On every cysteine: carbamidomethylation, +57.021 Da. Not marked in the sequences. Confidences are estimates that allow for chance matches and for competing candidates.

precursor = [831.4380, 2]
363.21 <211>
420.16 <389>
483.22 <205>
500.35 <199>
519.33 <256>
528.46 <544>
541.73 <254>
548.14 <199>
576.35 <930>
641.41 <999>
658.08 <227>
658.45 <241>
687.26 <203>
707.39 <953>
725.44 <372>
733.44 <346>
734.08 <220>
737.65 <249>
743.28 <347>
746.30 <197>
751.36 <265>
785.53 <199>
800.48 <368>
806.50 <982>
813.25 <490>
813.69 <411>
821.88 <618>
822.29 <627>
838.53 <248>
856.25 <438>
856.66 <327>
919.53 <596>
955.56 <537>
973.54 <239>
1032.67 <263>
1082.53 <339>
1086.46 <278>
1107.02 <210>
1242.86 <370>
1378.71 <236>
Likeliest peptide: AVLSGDSLIVMGVDASK
Probability: 99%
PTMs: none
Precursor mass error: -5.5 ppm
Bond coverage: 9 of 16
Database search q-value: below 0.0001
Source protein: Uncharacterized protein (AB1Y20_012749, A0AB34IIR4)
Fragment assignments: 420.16: y4, 519.33: y5, 576.35: y6, 707.39: y7, 725.44: b8-H2O, 737.65: y15-H2O²⁺, 743.28: b8, 746.30: y15²⁺, 806.50: y8, 822.29: p-H2O²⁺, 838.53: b9-H2O, 856.66: b9, 919.53: y9, 955.56: b10, 1032.67: y10, 1086.46: b11, 1242.86: b13, 1378.71: y14

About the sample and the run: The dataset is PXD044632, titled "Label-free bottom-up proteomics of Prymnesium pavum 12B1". Organism: Prymnesium parvum. Proteins were digested with trypsin. Acquired on Orbitrap Fusion with CID. Expect fragment mass errors of up to 0.5 m/z.